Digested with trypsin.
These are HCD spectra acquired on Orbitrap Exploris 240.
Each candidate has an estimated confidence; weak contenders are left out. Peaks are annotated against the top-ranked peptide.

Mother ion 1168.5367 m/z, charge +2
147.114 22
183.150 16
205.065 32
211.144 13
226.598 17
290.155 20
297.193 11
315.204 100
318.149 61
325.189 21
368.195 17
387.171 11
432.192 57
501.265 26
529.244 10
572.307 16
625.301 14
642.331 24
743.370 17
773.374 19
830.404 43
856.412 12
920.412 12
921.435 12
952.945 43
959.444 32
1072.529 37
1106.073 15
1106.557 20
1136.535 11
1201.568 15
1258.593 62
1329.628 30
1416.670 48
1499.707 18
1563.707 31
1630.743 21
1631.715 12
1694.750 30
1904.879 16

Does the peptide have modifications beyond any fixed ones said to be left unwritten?
Yes. To report: oxidation on M1 and oxidation on M8.

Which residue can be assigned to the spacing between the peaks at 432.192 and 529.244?
Gap 97.052: proline (P), residue mass 97.053.

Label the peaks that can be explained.
y1 +K (147.114), y3 +PA (315.204), y5 +GE (501.265), y6 +A (572.307), y8 +GN (743.370), y9 +S (830.404), y10 +E (959.444), y11 +L (1072.529), y12 +E (1201.568), y13 +G (1258.593), y14 +A (1329.628), y15 +S (1416.670), y16 +M(ox) (1563.707), y17 +M (1694.750), y19 +PI (1904.879), y19^2+ (952.945), b2 +M(ox)G (205.065), b3 +I (318.149), b4 +N (432.192), b5 +P (529.244), b6 +I (642.331), b7 +M (773.374), b8 +M(ox) (920.412), y3-18 (297.193), y16-64 (1499.707), y17-64 (1630.743), b4-64 (368.195), b6-17 (625.301), b8-64 (856.412), a3 (290.155), precursor-64^2+ (1136.535), PI-28 internal (183.150), PI internal (211.144), INP internal (325.189)

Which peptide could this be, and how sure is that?
M(ox)GINPIMM(ox)SAGELESGNAGEPAK (99%)

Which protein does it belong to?
Ribulose bisphosphate carboxylase/oxygenase activase, chloroplastic (RCA, P10896), residues 182 to 204; the same sequence is also encoded elsewhere (other genes: 1).

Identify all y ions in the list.
y1, y3, y5, y6, y8, y9, y10, y11, y12, y13, y14, y15, y16, y17 and y19.